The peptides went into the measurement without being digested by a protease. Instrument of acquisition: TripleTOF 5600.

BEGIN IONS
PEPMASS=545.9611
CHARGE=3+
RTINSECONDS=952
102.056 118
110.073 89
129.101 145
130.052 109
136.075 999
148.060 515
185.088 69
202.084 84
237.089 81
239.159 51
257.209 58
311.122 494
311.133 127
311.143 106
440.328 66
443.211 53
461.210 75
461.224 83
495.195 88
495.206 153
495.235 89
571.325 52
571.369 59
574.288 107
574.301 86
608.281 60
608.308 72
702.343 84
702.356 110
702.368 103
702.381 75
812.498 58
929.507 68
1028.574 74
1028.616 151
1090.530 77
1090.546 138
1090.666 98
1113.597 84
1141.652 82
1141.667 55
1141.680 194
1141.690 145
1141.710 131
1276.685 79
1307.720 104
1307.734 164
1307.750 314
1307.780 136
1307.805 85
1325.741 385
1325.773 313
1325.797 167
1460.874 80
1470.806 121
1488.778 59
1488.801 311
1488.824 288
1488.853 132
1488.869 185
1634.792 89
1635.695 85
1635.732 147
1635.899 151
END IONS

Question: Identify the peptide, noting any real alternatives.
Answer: NSKMLQKVVLPSYE, very high

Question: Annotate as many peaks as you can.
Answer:
* 136.08 = imm. Y
* 148.06 = y1
* 311.12 = y2
* 1307.75 = b12-H2O
* 1325.77 = b12
* 1488.82 = b13
* 1141.68 = b10
* 495.21 = y4
* 1470.81 = b13-H2O
* 102.06 = imm. E
* 702.36 = b6
* 130.05 = y1-H2O
* 574.30 = b5
* 202.08 = b2
* 461.22 = b4
* 1028.57 = b9
* 929.51 = b8
* 608.28 = y5
* 443.21 = b4-H2O

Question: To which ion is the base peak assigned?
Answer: The peak at m/z 136.075 is assigned to imm. Y, which represents the immonium ion of tyrosine.

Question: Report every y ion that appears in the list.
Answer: y1, y2, y4 and y5.

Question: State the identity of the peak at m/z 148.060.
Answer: The ion y1 gives the peak at m/z 148.060; it corresponds to the last residue (E), charge 1+.